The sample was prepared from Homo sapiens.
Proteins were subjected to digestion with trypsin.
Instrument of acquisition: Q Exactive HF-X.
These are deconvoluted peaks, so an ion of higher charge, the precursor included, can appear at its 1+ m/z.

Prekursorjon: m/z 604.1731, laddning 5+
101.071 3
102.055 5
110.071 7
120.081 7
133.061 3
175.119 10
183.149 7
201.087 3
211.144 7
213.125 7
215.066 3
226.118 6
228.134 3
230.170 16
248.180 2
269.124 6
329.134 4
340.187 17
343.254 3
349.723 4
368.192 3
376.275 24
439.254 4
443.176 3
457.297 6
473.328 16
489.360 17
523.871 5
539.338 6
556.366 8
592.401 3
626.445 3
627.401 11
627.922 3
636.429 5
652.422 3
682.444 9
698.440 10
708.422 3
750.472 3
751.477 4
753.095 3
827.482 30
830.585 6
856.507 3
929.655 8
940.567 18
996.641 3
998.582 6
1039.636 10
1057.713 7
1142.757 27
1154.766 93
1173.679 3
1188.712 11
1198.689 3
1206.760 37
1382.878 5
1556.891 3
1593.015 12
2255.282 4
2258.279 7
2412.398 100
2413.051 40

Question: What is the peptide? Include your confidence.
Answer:
1. [TMT6plex]-LNVAAELVQGTVPLEVPQVK[TMT6plex]PK[TMT6plex] (prob. 99%)

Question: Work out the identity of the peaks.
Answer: 1154.766 -> y6, 827.482 -> b6, 376.275 -> y1, 940.567 -> b7, 340.187 -> int(PLE), 473.328 -> y2, 230.170 -> intact tag, 1593.015 -> y10, 627.401 -> b4, 698.440 -> b5, 1039.636 -> b8, 682.444 -> int(PQVK[TMT6plex]), 929.655 -> y4, 556.366 -> b3, 1057.713 -> y5, 539.338 -> b3-NH3, 457.297 -> b2, 830.585 -> y3, 102.055 -> imm(E), 1382.878 -> y8, 439.254 -> int(VPLE), 101.071 -> imm(Q), 343.254 -> b1

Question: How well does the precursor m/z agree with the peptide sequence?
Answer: theoretical_mz=604.1734; error=-0.5 ppm.